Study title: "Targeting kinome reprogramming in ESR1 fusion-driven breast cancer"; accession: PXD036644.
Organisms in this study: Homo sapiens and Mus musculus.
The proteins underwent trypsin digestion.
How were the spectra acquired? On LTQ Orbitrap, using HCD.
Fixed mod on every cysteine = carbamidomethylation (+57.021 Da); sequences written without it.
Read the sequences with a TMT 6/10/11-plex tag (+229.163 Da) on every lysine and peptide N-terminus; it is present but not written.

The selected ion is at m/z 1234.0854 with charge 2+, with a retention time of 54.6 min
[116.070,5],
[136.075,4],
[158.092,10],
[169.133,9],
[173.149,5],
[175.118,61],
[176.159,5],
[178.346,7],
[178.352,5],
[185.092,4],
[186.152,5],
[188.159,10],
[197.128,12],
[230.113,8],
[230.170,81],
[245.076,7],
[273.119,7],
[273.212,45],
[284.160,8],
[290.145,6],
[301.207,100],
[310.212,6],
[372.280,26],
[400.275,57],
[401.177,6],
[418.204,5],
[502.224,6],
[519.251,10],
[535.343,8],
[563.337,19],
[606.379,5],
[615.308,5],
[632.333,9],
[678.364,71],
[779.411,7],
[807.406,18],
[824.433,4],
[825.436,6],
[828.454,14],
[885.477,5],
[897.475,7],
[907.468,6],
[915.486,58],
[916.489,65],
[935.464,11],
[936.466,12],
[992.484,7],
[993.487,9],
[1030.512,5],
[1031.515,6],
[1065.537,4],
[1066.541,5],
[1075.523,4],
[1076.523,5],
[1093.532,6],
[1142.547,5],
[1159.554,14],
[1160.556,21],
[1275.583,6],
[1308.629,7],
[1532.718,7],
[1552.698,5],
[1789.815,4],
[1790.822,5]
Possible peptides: no reliable match
Neutral mass: 2466.156 Da